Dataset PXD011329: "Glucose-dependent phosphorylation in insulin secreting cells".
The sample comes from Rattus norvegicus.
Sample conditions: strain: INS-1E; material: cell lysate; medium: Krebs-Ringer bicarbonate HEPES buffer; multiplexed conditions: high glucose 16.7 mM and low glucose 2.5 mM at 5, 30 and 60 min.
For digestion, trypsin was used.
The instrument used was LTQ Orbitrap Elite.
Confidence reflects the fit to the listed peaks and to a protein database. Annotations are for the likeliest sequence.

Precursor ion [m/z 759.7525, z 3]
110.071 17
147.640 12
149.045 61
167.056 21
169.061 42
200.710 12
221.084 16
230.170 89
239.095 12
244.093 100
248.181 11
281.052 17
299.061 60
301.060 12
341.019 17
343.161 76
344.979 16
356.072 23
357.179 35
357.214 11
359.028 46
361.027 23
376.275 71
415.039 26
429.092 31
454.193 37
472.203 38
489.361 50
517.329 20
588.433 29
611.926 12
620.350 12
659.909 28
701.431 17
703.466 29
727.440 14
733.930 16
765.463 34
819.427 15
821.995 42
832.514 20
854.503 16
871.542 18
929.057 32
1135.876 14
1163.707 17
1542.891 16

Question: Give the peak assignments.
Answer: 376.28: y1 +K(+229.16), 489.36: y2 +L, 588.43: y3 +V, 703.47: y4 +D, 832.51: y5 +E, 659.91: y7 2+ +K(+229.16)E, 244.09: b3 +(+42.01)-SGG, 357.18: b4 +L, 472.20: b5 +D, 169.06: b2-H2O, 454.19: b5-H2O, 343.16: int. GGLD, 230.17: cleaved tag

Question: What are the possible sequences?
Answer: (+42.01)-SGGLDVLQM(+15.99)K(+229.16)EEDVLK(+229.16) - 0.99